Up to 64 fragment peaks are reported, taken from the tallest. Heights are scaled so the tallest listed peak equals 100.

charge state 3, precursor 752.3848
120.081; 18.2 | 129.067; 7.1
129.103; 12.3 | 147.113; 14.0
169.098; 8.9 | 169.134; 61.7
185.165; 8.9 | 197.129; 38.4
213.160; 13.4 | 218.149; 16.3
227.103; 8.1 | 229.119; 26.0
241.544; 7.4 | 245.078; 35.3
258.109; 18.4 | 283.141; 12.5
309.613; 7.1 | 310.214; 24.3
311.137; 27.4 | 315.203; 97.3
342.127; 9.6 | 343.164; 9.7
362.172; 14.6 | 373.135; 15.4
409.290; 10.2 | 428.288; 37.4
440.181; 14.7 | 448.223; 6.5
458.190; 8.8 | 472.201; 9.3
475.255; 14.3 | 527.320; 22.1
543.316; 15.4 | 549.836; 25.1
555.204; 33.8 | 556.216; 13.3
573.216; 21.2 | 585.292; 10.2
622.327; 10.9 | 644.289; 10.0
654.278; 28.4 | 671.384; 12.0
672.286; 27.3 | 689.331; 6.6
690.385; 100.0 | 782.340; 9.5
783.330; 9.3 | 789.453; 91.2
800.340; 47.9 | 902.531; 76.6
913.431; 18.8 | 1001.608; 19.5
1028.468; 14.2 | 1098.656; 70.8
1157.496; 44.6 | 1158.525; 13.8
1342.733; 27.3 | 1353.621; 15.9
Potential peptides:
1. EAGAEDVQIDEPVLVFDLPAK: 99%
Chemical formula: C101H159N23O35; Theoretical neutral mass: 2254.1369 Da; Precursor error: -1.9 ppm; Share of listed intensity explained: 89%; Neutral mass: 2254.133 Da
Fragment ions: 120.081: Imm-F, 129.067: internal AG, 129.103: y1-H2O, 147.113: y1, 169.098: internal PA, 169.134: internal PV-CO, 185.165: internal VL-CO, 197.129: internal PV, 213.160: internal VL, 218.149: y2, 227.103: internal EP, 229.119: internal ID, 245.078: internal ED, 258.109: b3, 310.214: internal PVL, 311.137: b4-H2O, 315.203: y3, 342.127: internal DEP, 343.164: internal DVQ, 362.172: internal VFD, 373.135: internal GAED, 428.288: y4, 440.181: b5-H2O, 458.190: b5, 475.255: internal LVFD, 543.316: y5, 549.836: y10++, 555.204: b6-H2O, 573.216: b6, 644.289: a7, 654.278: b7-H2O, 672.286: b7, 690.385: y6, 782.340: b8-H2O, 789.453: y7, 800.340: b8, 902.531: y8, 913.431: b9, 1001.608: y9, 1028.468: b10, 1098.656: y10, 1157.496: b11, 1342.733: y12, 1353.621: b13

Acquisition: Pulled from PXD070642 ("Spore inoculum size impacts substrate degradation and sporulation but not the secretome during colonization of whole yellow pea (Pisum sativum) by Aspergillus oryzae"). Species listed for the study: Lathyrus oleraceus and Aspergillus oryzae RIB40. The sample: material: aqueous extract of colonized pea; time: 7 days; medium: whole yellow pea (solid-state fermentation). The digestion used trypsin. Analysis was carried out on Orbitrap Exploris 480.